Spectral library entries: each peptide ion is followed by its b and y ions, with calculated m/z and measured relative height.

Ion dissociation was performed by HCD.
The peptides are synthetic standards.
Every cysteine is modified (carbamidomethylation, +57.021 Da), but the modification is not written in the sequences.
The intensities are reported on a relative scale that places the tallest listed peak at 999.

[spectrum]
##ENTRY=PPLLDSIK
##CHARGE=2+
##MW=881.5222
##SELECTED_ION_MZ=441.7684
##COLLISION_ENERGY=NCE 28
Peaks
147.113 / 320 = y1; 195.113 / 31 = b2; 260.197 / 31 = y2; 308.197 / 36 = b3;
347.229 / 189 = y3; 393.242 / 974 = y7^2; 421.281 / 23 = b4; 462.256 / 49 = y4;
536.308 / 218 = b5; 575.340 / 140 = y5; 623.340 / 156 = b6; 688.424 / 181 = y6;
736.424 / 131 = b7; 785.477 / 999 = y7

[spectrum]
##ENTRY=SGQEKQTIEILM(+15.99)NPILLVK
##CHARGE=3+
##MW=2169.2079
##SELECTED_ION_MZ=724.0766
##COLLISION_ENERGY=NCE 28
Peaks
147.113 / 466 = y1; 246.181 / 275 = y2; 273.119 / 43 = b3; 359.265 / 226 = y3;
402.162 / 89 = b4; 436.727 / 95 = b8^2; 472.286 / 127 = y8^2; 472.349 / 135 = y4;
501.249 / 601 = b9^2; 528.828 / 197 = y9^2; 530.257 / 50 = b5; 557.791 / 344 = b10^2;
614.333 / 88 = b11^2; 658.315 / 119 = b6; 682.486 / 604 = y6; 687.850 / 54 = b12^2;
744.872 / 69 = b13^2; 759.363 / 324 = b7; 793.398 / 100 = b14^2; 796.529 / 716 = y7;
849.940 / 115 = b15^2; 872.447 / 298 = b8; 906.482 / 114 = b16^2; 943.565 / 915 = y8;
1001.490 / 999 = b9; 1056.649 / 462 = y9; 1114.574 / 481 = b10; 1169.733 / 102 = y10;
1227.658 / 86 = b11; 1298.775 / 133 = y11

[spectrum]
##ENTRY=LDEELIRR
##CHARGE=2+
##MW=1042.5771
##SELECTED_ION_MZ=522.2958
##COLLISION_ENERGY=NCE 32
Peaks
175.119 / 190 = y1; 229.118 / 94 = b2; 279.198 / 80 = y4^2; 331.220 / 19 = y2;
343.719 / 119 = y5^2; 358.161 / 33 = b3; 408.240 / 999 = y6^2; 435.240 / 2 = b7^2;
444.304 / 25 = y3; 465.754 / 99 = y7^2; 487.203 / 41 = b4; 557.388 / 28 = y4;
600.288 / 19 = b5; 686.431 / 35 = y5; 713.372 / 5 = b6; 815.473 / 14 = y6;
869.473 / 63 = b7; 930.500 / 16 = y7

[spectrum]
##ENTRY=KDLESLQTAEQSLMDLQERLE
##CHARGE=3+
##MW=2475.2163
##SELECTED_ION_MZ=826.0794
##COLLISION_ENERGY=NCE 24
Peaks
148.060 / 413 = y1; 261.145 / 346 = y2; 357.213 / 42 = b3; 417.246 / 347 = y3;
458.243 / 92 = b8^2; 486.256 / 137 = b4; 493.761 / 55 = b9^2; 517.253 / 146 = y8^2;
546.288 / 530 = y4; 558.283 / 185 = b10^2; 573.288 / 87 = b5; 573.795 / 88 = y9^2;
622.312 / 245 = b11^2; 665.828 / 694 = b12^2; 674.347 / 557 = y5; 681.340 / 102 = y11^2;
686.372 / 197 = b6; 722.370 / 272 = b13^2; 781.380 / 56 = y13^2; 787.431 / 380 = y6;
787.890 / 134 = b14^2; 814.430 / 311 = b7; 831.904 / 76 = y14^2; 845.404 / 245 = b15^2;
901.946 / 223 = b16^2; 902.458 / 999 = y7; 915.478 / 196 = b8; 965.975 / 119 = b17^2;
986.515 / 249 = b9; 1030.496 / 127 = b18^2; 1033.498 / 999 = y8; 1108.547 / 479 = b19^2;
1115.558 / 301 = b10; 1146.582 / 170 = y9; 1165.089 / 294 = b20^2; 1233.614 / 148 = y10;
1330.649 / 97 = b12

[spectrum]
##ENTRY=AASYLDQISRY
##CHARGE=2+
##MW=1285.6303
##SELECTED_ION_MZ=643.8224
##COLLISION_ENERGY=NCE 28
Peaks
143.081 / 197 = b2; 182.081 / 32 = y1; 230.114 / 185 = b3; 338.182 / 101 = y2;
393.177 / 87 = b4; 425.214 / 352 = y3; 447.738 / 32 = y7^2; 506.261 / 67 = b5;
529.269 / 67 = y8^2; 538.298 / 221 = y4; 553.285 / 17 = b10^2; 572.785 / 60 = y9^2;
608.304 / 11 = y10^2; 621.288 / 32 = b6; 666.357 / 285 = y5; 749.346 / 42 = b7;
781.384 / 999 = y6; 862.430 / 34 = b8; 894.468 / 765 = y7; 949.463 / 9 = b9;
1057.531 / 242 = y8; 1105.564 / 24 = b10; 1144.563 / 346 = y9; 1215.600 / 20 = y10

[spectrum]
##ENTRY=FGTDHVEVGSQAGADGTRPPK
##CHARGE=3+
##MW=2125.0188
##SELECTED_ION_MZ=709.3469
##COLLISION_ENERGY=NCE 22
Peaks
328.198 / 732 = y6^2; 341.218 / 568 = y3; 421.172 / 219 = b4; 421.230 / 261 = y8^2;
449.741 / 314 = y9^2; 579.265 / 420 = b11^2; 614.783 / 485 = b12^2; 621.315 / 279 = y13^2;
643.294 / 404 = b13^2; 655.389 / 719 = y6; 657.299 / 374 = b6; 770.416 / 917 = y7;
784.905 / 402 = y16^2; 786.342 / 411 = b7; 841.453 / 420 = y8; 853.434 / 456 = y17^2;
885.410 / 369 = b8; 893.411 / 284 = b18^2; 898.474 / 999 = y9; 969.511 / 292 = y10;
1471.645 / 320 = b15

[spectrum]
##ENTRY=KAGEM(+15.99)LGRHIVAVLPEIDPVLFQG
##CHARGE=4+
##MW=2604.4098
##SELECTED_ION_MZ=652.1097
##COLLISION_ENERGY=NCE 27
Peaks
204.098 / 231 = y2; 351.166 / 153 = y3; 352.176 / 25 = b7^2; 403.557 / 38 = b11^3;
427.236 / 135 = b12^3; 460.259 / 131 = b13^3; 497.954 / 66 = b14^3; 498.756 / 30 = b9^2;
555.298 / 48 = b10^2; 573.319 / 69 = b16^3; 604.832 / 71 = b11^2; 640.351 / 375 = b12^2;
649.356 / 306 = b18^3; 660.372 / 131 = y6; 681.707 / 339 = b19^3; 689.885 / 953 = b13^2;
714.729 / 65 = b20^3; 746.427 / 999 = b14^2; 752.424 / 29 = b21^3; 775.398 / 44 = y7;
859.475 / 362 = b16^2; 916.017 / 136 = b17^2; 973.530 / 572 = b18^2; 1071.591 / 195 = b20^2;
1114.578 / 95 = y10; 1128.133 / 36 = b21^2

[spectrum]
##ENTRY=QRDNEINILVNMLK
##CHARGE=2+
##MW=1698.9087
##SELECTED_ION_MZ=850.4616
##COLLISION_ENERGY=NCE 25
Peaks
147.113 / 609 = y1; 260.197 / 599 = y2; 391.237 / 324 = y3; 400.194 / 172 = b3;
492.249 / 401 = b8^2; 505.280 / 699 = y4; 548.791 / 253 = b9^2; 598.325 / 498 = b10^2;
604.349 / 339 = y5; 655.347 / 908 = b11^2; 717.433 / 346 = y6; 720.867 / 999 = b12^2;
983.490 / 434 = b8; 1096.575 / 414 = b9; 1195.643 / 655 = b10; 1309.686 / 255 = b11;
1440.726 / 192 = b12; 1553.810 / 278 = b13

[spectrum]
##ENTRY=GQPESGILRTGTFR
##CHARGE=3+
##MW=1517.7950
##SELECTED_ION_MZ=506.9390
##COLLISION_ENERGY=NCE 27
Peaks
175.119 / 5 = y1; 186.087 / 117 = b2; 369.206 / 2 = y6^2; 425.748 / 5 = y7^2;
480.257 / 1 = y4; 510.801 / 16 = y9^2; 554.317 / 105 = y10^2; 618.838 / 55 = y11^2;
667.365 / 999 = y12^2

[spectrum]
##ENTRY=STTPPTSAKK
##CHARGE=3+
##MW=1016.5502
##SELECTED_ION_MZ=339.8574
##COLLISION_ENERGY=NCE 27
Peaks
147.113 / 477 = y1; 189.087 / 237 = b2; 275.208 / 119 = y2; 316.192 / 209 = y6^2;
364.719 / 999 = y7^2; 415.243 / 143 = y8^2; 433.277 / 223 = y4; 534.325 / 117 = y5;
631.377 / 976 = y6; 728.430 / 151 = y7

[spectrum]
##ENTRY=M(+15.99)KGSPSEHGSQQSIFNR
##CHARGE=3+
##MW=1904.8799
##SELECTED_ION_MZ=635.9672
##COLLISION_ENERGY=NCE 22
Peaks
167.083 / 11 = b3^2; 175.119 / 30 = y1; 276.138 / 250 = b2; 289.162 / 37 = y2;
333.159 / 36 = b3; 420.191 / 96 = b4; 435.692 / 410 = b8^2; 436.230 / 64 = y3;
464.203 / 196 = b9^2; 507.719 / 119 = b10^2; 518.762 / 46 = y9^2; 549.314 / 37 = y4;
571.748 / 187 = b11^2; 587.292 / 274 = y10^2; 679.294 / 76 = b13^2; 733.319 / 123 = b7;
735.836 / 104 = b14^2; 743.855 / 394 = y13^2; 764.405 / 116 = y6; 787.371 / 141 = y14^2;
809.370 / 42 = b15^2; 815.882 / 999 = y15^2; 866.391 / 42 = b16^2; 870.377 / 53 = b8;
879.930 / 37 = y16^2; 892.464 / 66 = y7; 979.496 / 84 = y8; 1036.517 / 244 = y9

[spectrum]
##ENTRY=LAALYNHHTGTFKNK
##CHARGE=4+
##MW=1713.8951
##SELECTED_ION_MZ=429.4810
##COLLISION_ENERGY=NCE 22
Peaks
147.113 / 20 = y1; 185.128 / 238 = b2; 256.166 / 49 = b3; 261.156 / 15 = y2;
357.189 / 13 = y9^3; 449.558 / 98 = y11^3; 466.751 / 20 = y8^2; 487.253 / 214 = y12^3;
510.932 / 999 = y13^3; 511.264 / 845 = b9^2; 534.611 / 737 = y14^3; 535.281 / 295 = y9^2;
592.302 / 71 = y10^2; 637.367 / 7 = y5; 673.834 / 296 = y11^2; 694.388 / 17 = y6;
730.376 / 130 = y12^2; 765.894 / 22 = y13^2; 795.436 / 10 = y7